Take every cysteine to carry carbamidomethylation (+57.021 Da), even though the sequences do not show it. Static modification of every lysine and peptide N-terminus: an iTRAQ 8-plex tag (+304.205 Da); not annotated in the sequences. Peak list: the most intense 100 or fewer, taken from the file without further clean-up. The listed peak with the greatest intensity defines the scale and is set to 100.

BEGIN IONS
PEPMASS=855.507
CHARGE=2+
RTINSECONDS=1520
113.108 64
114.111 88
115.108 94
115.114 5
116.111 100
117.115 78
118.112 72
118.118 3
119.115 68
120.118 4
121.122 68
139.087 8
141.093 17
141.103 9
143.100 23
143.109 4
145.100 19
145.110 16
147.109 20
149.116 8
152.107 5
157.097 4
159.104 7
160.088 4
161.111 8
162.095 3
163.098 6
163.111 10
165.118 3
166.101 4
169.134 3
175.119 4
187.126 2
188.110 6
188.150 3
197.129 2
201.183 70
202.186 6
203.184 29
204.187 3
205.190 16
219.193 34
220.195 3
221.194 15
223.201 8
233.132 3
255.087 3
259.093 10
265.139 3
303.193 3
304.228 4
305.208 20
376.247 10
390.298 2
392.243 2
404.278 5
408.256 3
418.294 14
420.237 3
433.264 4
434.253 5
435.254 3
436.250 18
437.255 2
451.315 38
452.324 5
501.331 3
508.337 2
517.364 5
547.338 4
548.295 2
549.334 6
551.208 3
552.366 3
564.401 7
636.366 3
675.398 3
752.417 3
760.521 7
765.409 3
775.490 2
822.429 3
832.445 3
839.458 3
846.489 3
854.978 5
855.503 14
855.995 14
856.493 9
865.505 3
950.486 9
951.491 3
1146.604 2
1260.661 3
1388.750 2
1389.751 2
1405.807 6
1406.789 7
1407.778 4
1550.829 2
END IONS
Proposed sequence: MLSEGQPVLK
Match confidence: very strong, 99%
Mods: only the fixed ones; Molecular formula: C62[13C]14H132N18[15N]2O21S; Calculated mass: 1709.0007 Da; Matched intensity: 58%; Source protein: Transglutaminase-like domain-containing protein (MAE_05380, B0JP49); Location: 520-529; Taxon: Microcystis aeruginosa; Neutral mass: 1708.999 Da
Marked peaks: tag reporter (113.108), tag reporter (114.111), tag reporter (115.108), tag reporter (115.114), tag reporter (116.111), tag reporter (117.115), tag reporter (118.112), tag reporter (118.118), tag reporter (119.115), tag reporter (120.118), tag reporter (121.122), tag ion (305.208), a1 (408.256), b1 (436.250), b1 M+1 (437.255), y1 (451.315), b2 (549.334), y2 (564.401), b3 (636.366), y4 (760.521), b4 (765.409), b5 (822.429), precursor-18^2+ (846.489), precursor^2+ (855.503), b6 (950.486), b6 M+1 (951.491), b8 (1146.604)

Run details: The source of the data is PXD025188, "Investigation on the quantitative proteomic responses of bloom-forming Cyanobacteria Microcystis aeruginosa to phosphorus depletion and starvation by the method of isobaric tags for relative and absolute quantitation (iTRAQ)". The sample was sourced from Microcystis aeruginosa. Experimental condition: strain: FACHB-905; material: cells; medium: BG-11 with varied phosphorus; time: 7 days; mixed conditions: phosphorus 5.4 mg/L (2 replicates), 0.054 mg/L (3 replicates), 0 mg/L (3 replicates); fraction: SCX fraction 6. The proteins underwent trypsin digestion. Recorded with HCD fragmentation (instrument: Q Exactive HF).